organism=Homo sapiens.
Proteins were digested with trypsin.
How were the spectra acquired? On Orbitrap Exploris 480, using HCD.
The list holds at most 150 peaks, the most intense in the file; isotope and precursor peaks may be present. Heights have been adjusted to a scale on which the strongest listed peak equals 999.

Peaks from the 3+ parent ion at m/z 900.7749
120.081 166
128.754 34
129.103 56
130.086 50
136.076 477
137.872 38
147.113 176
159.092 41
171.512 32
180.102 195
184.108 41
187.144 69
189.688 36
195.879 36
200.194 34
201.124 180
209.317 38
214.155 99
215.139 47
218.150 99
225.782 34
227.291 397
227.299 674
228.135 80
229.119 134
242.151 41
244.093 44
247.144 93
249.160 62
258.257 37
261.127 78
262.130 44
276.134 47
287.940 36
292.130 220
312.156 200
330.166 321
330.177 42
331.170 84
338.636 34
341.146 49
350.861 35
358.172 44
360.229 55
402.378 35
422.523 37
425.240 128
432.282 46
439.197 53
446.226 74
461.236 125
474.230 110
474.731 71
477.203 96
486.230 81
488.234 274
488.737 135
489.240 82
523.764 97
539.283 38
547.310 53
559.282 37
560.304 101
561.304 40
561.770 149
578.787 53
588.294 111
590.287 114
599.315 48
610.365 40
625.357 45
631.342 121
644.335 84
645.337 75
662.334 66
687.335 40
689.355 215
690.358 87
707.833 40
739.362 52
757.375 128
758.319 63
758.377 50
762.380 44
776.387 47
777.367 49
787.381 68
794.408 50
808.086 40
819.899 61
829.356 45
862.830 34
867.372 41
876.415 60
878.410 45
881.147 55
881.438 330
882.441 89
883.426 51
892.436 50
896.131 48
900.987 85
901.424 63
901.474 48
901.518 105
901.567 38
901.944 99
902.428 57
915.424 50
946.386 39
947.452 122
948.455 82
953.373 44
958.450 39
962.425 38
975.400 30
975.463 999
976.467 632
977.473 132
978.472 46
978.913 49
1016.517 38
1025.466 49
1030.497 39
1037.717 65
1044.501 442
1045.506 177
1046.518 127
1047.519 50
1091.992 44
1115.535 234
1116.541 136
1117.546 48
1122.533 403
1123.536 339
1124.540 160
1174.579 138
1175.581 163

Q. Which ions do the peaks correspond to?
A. 147.113 y_1, 218.150 y_2, 432.282 y_4, 547.310 y_5, 662.334 y_6, 777.367 y_7, 878.410 y_8, 975.463 y_9, 488.234 y_9²⁺, 1122.533 y_10, 561.770 y_10²⁺, 261.127 b_2, 477.203 b_4, 590.287 b_5, 689.355 b_6, 776.387 b_7, 947.452 b_9, 1174.579 b_11, 129.103 y_1-H2O, 130.086 y_1-NH3, 201.124 y_2-NH3, 625.357 b_6-CH4SO, 312.156 int. SEL-H2O, 330.166 int. SEL, 358.172 int. VSNG, 439.197 int. YQF, 120.081 imm. F, 136.076 imm. Y, 331.170 int. SEL isotope, 488.737 y_9²⁺ isotope, 489.240 y_9²⁺ 2nd isotope, 690.358 b_6 isotope, 948.455 b_9 isotope, 976.467 y_9 isotope, 977.473 y_9 2nd isotope, 978.472 y_9 3rd isotope, 1123.536 y_10 isotope, 1124.540 y_10 2nd isotope, 1175.581 b_11 isotope

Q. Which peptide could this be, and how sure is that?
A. LM[Oxidation]SELVSNGVQIYQFPTDDDTIAK
Certainty: 0.99

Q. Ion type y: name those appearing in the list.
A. y1, y2, y4, y5, y6, y7, y8, y9 and y10.